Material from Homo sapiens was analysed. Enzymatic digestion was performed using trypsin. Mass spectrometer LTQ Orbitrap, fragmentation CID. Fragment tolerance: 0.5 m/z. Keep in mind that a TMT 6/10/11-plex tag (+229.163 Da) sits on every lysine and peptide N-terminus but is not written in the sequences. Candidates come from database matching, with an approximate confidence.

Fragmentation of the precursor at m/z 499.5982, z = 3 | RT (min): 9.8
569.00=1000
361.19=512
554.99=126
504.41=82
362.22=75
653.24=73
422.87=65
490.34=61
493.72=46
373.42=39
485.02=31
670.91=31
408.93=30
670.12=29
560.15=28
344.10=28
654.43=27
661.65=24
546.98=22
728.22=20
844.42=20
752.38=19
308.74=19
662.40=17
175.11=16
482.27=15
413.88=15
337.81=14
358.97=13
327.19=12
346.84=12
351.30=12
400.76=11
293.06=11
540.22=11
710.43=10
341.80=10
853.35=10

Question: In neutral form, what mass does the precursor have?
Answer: (m/z − 1.00728) × 3 = 1495.773 Da.

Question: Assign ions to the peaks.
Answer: y2 +WR (361.19), y3 +E (490.34), y4 +Y (653.24), y5 +V (752.38), b5²⁺ (373.42), b6²⁺ +V (422.87), b7²⁺ +Y (504.41), b8²⁺ +E (569.00), y2-NH3 (344.10), precursor-H2O³⁺ (493.72), y2 M+1 (362.22), y4 M+1 (654.43)

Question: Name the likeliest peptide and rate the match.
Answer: RGNSTVYEWR 0.99

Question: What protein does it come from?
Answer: CDK5 regulatory subunit-associated protein 3 (CDK5RAP3, Q96JB5), residues 233 to 242.